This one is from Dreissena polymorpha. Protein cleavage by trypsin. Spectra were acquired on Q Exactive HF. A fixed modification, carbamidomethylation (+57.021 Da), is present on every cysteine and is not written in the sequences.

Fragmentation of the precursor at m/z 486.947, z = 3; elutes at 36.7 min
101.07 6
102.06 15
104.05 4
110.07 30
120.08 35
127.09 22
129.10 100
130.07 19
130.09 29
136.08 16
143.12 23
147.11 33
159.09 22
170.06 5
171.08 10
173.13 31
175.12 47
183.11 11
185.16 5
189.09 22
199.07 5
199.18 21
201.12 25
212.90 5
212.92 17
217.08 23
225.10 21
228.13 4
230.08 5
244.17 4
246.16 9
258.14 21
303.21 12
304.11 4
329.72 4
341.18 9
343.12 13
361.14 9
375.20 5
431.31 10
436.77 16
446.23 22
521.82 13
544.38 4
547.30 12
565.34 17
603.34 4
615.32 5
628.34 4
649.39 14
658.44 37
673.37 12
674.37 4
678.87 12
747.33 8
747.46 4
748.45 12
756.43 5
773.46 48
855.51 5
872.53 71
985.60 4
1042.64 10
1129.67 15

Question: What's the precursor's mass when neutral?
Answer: The calculation (m/z − 1.00728) × 3 returns 1457.819 Da.

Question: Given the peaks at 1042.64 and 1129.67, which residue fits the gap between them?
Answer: It works out to 87.03, which fits serine (S) (residue mass 87.03).

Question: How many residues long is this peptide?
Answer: A total of 13 residues.

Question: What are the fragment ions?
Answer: immonium E = 102.06; a2 = 173.13; y1 = 175.12; b2-H2O = 183.11; b2 = 201.12; int. SGI = 258.14; y2 = 303.21; int. SES = 304.11; y5 2+ = 329.72; int. SESG = 361.14; y3 = 431.31; y7 2+ = 436.77; y9 2+ = 521.82; y4 = 544.38; y10 2+ = 565.34; y5 = 658.44; y12 2+ = 673.37; y6-NH3 = 756.43; y6 = 773.46; y7-NH3 = 855.51; y7 = 872.53; y8 = 985.60; y9 = 1042.64; y10 = 1129.67

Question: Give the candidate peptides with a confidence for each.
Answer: ISESGIVDNLKKR - 0.99

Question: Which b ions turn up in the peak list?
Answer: b2.